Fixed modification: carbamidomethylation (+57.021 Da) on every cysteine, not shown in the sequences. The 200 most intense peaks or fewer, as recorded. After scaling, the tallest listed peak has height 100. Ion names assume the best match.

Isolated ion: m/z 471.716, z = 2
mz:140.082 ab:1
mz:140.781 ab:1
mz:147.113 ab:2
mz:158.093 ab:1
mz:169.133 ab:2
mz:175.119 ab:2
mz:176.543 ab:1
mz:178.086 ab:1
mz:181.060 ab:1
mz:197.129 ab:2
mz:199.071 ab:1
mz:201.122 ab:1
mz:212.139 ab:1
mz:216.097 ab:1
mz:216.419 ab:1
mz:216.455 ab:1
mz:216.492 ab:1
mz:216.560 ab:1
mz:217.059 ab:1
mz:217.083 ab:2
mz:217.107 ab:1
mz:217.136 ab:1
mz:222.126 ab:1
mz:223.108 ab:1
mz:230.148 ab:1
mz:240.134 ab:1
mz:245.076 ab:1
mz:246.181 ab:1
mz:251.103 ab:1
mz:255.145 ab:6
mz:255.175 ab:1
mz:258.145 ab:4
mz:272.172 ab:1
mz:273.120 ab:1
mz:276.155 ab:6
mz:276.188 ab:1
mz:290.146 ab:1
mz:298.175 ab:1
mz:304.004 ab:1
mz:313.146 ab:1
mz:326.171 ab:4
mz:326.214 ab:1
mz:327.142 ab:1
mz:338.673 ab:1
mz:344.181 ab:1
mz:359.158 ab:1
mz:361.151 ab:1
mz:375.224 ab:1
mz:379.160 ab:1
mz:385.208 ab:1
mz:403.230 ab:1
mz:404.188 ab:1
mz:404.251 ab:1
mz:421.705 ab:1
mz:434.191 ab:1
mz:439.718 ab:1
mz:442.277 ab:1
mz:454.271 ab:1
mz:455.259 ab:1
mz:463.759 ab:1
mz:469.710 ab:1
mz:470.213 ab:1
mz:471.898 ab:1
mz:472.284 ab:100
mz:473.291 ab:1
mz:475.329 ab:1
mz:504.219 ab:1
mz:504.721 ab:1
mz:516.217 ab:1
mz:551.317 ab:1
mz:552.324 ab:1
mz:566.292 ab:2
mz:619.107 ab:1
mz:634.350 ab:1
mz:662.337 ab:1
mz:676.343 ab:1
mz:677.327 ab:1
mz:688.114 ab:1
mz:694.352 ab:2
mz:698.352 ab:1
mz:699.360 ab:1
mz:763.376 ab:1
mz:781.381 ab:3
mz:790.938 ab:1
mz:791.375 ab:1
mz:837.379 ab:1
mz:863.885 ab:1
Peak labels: 147.113 (y1 +K), 246.181 (y2 +V), 404.251 (y4 +GT), 551.317 (y5 +F), 698.352 (y6 +M[Oxidation]), 245.076 (b2 +DE), 634.350 (y6-CH4SO), 217.083 (a2), 439.718 (p-CH4SO^2), 552.324 (y5+i), 699.360 (y6+i)
Candidate sequences:
1. DEM[Oxidation]FGTVK	fairly high
Modified residues: oxidation on M3
Formula: C40H63N9O15S
Explained intensity: 5%
Bond coverage: 5 of 7
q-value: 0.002
Protein's organism: Bos taurus
Measured neutral mass: 941.417 Da
Order not fixed by the main ion series: D1-E2, G5-T6

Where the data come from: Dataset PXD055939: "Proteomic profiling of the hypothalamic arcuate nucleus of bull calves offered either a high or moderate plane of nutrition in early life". The origin of the sample is Bos taurus. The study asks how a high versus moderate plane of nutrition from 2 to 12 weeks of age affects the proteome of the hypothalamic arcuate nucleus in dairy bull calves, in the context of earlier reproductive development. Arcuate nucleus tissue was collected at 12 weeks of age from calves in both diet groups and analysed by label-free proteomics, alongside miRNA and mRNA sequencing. Recorded for this sample: material: hypothalamic arcuate nucleus. Digestion protease: trypsin. Tandem mass spectra were obtained on Q Exactive HF by means of HCD fragmentation.